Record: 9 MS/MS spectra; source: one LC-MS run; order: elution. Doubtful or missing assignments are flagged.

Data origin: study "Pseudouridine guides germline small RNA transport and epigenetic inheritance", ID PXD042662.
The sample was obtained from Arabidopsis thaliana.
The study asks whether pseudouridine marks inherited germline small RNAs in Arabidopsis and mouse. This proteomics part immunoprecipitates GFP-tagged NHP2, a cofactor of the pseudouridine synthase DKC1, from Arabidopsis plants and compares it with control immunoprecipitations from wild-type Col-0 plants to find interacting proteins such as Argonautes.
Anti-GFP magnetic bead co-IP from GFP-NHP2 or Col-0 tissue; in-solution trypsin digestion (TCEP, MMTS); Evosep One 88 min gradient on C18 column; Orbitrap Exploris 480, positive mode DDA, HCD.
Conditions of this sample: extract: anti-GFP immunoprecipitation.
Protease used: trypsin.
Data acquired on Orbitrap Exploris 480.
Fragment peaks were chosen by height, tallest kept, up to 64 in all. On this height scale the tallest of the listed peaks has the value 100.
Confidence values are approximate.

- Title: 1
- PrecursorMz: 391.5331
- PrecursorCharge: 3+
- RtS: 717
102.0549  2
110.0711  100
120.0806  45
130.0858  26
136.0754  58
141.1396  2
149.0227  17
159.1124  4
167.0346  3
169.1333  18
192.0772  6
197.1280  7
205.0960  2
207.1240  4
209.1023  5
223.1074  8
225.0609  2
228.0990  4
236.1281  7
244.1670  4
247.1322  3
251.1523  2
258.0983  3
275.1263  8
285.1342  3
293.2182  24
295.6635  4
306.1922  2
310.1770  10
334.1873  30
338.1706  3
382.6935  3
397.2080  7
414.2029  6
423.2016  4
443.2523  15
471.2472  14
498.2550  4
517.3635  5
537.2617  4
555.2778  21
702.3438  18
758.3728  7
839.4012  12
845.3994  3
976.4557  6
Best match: [+26.0157]-VAHHFGTSYK (highly likely)
Modified residues: an acetaldehyde adduct on the N-terminus; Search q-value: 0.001
Assignments: 110.0711 Imm-H, 120.0806 Imm-F, 130.0858 y1-NH3, 136.0754 Imm-Y, 169.1333 a2, 197.1280 b2, 205.0960 FG internal, 209.1023 AH internal, 236.1281 b4^2, 247.1322 HH-CO internal, 275.1263 HH internal, 285.1342 HF internal, 306.1922 a3, 310.1770 y2, 334.1873 b3, 338.1706 b6^2, 397.2080 y3, 423.2016 b8-H2O^2, 443.2523 a4, 471.2472 b4, 498.2550 y4, 537.2617 y5-H2O, 555.2778 y5, 702.3438 y6, 758.3728 b7-H2O, 839.4012 y7, 845.3994 b8-H2O, 976.4557 y8

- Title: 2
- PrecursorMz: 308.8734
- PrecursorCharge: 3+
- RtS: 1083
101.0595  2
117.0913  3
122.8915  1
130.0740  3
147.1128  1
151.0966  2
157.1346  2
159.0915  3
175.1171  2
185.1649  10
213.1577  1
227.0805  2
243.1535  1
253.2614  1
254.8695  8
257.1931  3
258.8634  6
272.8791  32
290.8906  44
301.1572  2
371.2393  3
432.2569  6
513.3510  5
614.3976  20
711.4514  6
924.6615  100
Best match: VIPTLRPK as its M+1 isotope (almost certain)
Modified residues: none; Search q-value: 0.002
Assignments: 147.1128 y1, 185.1649 a2, 213.1577 b2, 513.3510 y4, 614.3976 y5, 711.4514 y6

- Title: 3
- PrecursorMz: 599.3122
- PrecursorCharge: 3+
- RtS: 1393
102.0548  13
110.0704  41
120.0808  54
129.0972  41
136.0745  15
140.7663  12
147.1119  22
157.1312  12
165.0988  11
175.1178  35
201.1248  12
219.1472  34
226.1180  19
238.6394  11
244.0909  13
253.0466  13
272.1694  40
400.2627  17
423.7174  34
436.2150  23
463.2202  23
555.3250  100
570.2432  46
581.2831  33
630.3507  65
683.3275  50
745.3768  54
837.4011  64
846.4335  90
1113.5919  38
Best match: [+26.0157]-KGENDLPGLTDTEKPR (more likely than not)
Assignments: 102.0548 Imm-E, 175.1178 y1, 244.0909 EN internal, 272.1694 y2, 400.2627 y3, 423.7174 y7^2, 570.2432 b5, 630.3507 y5, 683.3275 b6, 745.3768 y6, 837.4011 b8, 846.4335 y7, 1113.5919 y10

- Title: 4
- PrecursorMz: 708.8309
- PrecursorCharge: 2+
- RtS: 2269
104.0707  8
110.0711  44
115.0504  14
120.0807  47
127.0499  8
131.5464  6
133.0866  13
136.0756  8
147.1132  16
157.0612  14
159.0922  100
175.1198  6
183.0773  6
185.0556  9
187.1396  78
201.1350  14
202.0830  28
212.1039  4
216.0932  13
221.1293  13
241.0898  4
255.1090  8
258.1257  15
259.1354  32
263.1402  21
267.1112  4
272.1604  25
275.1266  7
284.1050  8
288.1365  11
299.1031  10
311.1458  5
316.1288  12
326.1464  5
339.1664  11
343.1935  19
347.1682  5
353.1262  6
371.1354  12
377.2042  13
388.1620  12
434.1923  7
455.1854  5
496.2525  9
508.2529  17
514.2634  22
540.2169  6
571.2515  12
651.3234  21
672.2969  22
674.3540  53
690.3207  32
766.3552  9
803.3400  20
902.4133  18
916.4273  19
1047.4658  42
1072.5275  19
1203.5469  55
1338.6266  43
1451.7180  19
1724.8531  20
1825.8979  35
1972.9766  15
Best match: NPRYTGSMDAFR as its M+2 isotope (about even)
Assignments: 120.0807 Imm-F, 136.0756 Imm-Y, 175.1198 y1, 212.1039 b2, 434.1923 y8-NH3^2, 508.2529 y4, 1047.4658 y9

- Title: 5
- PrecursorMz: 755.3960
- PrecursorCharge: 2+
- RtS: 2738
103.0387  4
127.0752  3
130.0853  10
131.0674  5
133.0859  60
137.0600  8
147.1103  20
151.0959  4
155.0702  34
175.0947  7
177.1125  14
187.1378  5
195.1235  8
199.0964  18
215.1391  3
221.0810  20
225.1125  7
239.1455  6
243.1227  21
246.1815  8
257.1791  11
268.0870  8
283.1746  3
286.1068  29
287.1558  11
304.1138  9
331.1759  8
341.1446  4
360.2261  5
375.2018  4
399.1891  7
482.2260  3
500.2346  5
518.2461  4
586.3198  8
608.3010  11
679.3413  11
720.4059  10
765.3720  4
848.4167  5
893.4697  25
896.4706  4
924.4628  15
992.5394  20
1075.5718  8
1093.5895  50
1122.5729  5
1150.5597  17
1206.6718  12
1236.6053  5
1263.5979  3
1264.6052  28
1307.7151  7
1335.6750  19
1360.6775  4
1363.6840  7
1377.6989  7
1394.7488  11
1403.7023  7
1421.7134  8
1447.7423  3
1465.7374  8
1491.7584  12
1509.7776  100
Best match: DSTITVTLAPENVK with a sodium ion in place of a proton (+21.982 Da) (unlocalised) (highly likely)
Assignments: 130.0853 y1-NH3, 147.1103 y1, 246.1815 y2, 286.1068 b3-H2O, 304.1138 b3, 360.2261 y3, 399.1891 b4-H2O, 500.2346 b5-H2O, 518.2461 b5, 608.3010 y5, 679.3413 y6, 893.4697 y8, 992.5394 y9, 1075.5718 y10-H2O, 1093.5895 y10, 1122.5729 a11, 1150.5597 b11, 1206.6718 y11, 1236.6053 a12, 1264.6052 b12, 1307.7151 y12, 1335.6750 a13, 1363.6840 b13, 1394.7488 y13, 1509.7776 precursor

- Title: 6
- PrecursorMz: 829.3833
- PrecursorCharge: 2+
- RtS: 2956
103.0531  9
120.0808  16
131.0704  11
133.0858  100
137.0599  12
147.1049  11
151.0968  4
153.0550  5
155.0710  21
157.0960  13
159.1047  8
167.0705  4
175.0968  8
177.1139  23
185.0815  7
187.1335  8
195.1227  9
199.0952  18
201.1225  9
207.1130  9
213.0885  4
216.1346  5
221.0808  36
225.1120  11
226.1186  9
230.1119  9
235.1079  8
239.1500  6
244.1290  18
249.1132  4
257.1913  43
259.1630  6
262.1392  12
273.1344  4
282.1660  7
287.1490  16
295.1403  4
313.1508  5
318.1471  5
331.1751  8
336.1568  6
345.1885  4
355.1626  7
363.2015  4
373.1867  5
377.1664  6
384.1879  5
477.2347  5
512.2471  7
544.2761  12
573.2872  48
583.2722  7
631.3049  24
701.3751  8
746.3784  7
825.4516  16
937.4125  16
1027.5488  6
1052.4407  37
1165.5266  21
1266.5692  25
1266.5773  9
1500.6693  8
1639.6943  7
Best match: GVSFTIDC[+45.9877]SKPVDDK as its M+1 isotope (almost certain)
Modified residues: methylthio (MMTS) blocking on C8; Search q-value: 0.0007
Assignments: 120.0808 Imm-F, 157.0960 b2, 216.1346 a3, 226.1186 b3-H2O, 244.1290 b3, 262.1392 y2, 318.1471 SFT-H2O internal, 336.1568 SFT internal, 373.1867 b4-H2O, 377.1664 y3, 477.2347 FTID internal, 573.2872 y5, 701.3751 y6, 937.4125 y8, 1052.4407 y9, 1165.5266 y10, 1266.5692 y11, 1500.6693 y13

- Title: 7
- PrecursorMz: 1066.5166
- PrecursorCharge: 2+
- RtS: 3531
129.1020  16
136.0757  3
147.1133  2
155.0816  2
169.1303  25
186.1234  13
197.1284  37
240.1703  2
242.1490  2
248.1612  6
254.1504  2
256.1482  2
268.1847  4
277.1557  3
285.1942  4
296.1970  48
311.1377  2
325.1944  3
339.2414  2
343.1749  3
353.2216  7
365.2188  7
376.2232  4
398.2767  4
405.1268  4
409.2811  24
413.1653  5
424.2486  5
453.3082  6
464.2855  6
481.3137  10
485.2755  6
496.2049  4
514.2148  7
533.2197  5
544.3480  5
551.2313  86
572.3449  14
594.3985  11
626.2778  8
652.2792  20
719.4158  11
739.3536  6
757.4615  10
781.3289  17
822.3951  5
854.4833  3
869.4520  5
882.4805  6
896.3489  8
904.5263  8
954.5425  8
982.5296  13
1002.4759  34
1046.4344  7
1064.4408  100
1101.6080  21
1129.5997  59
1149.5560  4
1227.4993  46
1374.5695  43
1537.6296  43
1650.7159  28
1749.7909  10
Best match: GKPVVLYFYPADETPGC[+45.9877]TK as its M+1 isotope (almost certain)
Modified residues: methylthio (MMTS) blocking on C17; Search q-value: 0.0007
Assignments: 129.1020 y1-H2O, 136.0757 Imm-Y, 147.1133 y1, 155.0816 PG internal, 186.1234 b2, 197.1284 PV internal, 248.1612 y2, 277.1557 LY internal, 296.1970 PVV internal, 311.1377 YF internal, 365.2188 b4-NH3, 376.2232 VLY internal, 405.1268 TPGC[+45.9877] internal, 409.2811 PVVL internal, 413.1653 PADE internal, 464.2855 b5-NH3, 481.3137 b5, 514.2148 PADET internal, 533.2197 y5-H2O, 551.2313 y5, 572.3449 PVVLY internal, 594.3985 b6, 652.2792 y6, 719.4158 PVVLYF internal, 757.4615 b7, 781.3289 y7, 896.3489 y8, 904.5263 b8, 1046.4344 y10-H2O, 1064.4408 y10, 1227.4993 y11, 1374.5695 y12, 1537.6296 y13, 1650.7159 y14, 1749.7909 y15

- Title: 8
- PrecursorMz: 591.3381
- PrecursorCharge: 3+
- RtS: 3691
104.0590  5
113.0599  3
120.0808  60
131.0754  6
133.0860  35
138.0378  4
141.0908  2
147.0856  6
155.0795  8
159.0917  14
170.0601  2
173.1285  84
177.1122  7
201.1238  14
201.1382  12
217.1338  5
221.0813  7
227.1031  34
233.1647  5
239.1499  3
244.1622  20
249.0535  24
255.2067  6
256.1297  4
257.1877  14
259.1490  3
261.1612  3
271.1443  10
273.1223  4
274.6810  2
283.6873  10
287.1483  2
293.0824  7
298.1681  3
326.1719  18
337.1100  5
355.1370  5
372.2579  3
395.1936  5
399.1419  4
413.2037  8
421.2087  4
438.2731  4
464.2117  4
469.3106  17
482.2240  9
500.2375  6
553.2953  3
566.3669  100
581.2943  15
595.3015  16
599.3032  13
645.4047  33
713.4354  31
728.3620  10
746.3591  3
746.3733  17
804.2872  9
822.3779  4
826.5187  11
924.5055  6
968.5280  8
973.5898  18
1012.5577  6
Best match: TVPEVSSVFIFPPKPK (almost certain)
Modified residues: none; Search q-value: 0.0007
Assignments: 120.0808 Imm-F, 173.1285 a2, 201.1238 b2, 227.1031 PE internal, 233.1647 FI-CO internal, 261.1612 FI internal, 283.6873 y5^2, 326.1719 VPE internal, 372.2579 y3, 413.2037 PEVS internal, 421.2087 SSVF internal, 469.3106 y4, 500.2375 PEVSS internal, 566.3669 y5, 599.3032 PEVSSV internal, 713.4354 y6, 826.5187 y7, 973.5898 y8

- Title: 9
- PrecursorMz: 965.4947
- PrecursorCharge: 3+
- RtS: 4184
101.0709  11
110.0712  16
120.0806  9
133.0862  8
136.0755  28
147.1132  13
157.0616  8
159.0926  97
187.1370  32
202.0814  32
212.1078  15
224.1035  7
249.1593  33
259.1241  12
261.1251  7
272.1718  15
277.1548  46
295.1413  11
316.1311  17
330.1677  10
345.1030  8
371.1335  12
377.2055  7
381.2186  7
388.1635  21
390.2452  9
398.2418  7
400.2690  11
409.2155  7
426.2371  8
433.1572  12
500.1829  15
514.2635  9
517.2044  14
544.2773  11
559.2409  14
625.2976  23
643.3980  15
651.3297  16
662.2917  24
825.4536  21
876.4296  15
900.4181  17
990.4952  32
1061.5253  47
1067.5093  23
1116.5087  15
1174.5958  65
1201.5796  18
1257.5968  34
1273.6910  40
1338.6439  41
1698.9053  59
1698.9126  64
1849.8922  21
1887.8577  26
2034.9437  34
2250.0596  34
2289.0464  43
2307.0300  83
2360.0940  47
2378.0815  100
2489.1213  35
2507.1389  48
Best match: LYLSEQTDGSVPNTLVIANC[+45.9877]EVVKPR as its M+3 isotope (highly likely)
Modified residues: methylthio (MMTS) blocking on C20; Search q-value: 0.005
Assignments: 101.0709 Imm-Q, 136.0755 Imm-Y, 249.1593 a2, 272.1718 y2, 277.1548 b2, 330.1677 LSE internal, 390.2452 b3, 398.2418 VIAN internal, 400.2690 y3, 426.2371 PNTL internal, 876.4296 y7, 990.4952 y8, 1061.5253 y9, 1174.5958 y10, 1273.6910 y11, 1698.9053 y15